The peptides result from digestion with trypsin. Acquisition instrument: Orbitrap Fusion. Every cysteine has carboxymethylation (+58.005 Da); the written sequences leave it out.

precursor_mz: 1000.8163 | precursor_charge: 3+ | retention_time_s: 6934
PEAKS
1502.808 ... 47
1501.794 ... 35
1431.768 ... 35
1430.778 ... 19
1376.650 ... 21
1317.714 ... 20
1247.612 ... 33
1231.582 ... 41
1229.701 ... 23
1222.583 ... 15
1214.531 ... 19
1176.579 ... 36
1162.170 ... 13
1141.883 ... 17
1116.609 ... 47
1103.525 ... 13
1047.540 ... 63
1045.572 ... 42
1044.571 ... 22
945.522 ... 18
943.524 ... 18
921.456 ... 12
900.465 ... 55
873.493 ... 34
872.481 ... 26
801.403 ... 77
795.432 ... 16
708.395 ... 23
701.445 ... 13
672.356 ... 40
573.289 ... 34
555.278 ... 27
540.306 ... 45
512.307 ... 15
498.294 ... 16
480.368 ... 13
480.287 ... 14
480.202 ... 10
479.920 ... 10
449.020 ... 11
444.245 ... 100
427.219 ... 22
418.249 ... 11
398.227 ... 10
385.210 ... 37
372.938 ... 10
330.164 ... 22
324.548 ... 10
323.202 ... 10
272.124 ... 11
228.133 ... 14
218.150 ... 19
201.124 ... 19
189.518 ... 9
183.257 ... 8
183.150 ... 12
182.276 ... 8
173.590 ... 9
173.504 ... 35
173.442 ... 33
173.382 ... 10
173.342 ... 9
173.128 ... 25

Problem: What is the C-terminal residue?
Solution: K = lysine.

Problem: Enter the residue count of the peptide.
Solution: Residues: 29.

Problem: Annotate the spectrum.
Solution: 218.150 -> y2 +AK, 444.245 -> y4 +PE, 573.289 -> y5 +E, 672.356 -> y6 +V, 801.403 -> y7 +E, 900.465 -> y8 +V, 1047.540 -> y9 +F, 1176.579 -> y10 +E, 1247.612 -> y11 +A, 1376.650 -> y12 +E, 1103.525 -> y21^2, 201.124 -> b2 +SL, 330.164 -> b3 +E, 427.219 -> b4 +P, 540.306 -> b5 +L, 708.395 -> b7 +PA, 795.432 -> b8 +S, 555.278 -> y5-H2O, 1222.583 -> y24-NH3^2, 173.128 -> a2, 512.307 -> a5, 228.133 -> int(GGL)

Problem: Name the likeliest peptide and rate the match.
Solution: SLEPLPASGPDFGGLGEEAEFVEVEPEAK
Estimated probability: 0.99
Runners-up: none in contention
Apparently also in the isolation window: AAELIANSLATAGDGLIELR (2+), giving 272.124 -> b3, 385.210 -> b4, 498.294 -> b5, 872.481 -> y8, 943.524 -> y9, 1044.571 -> y10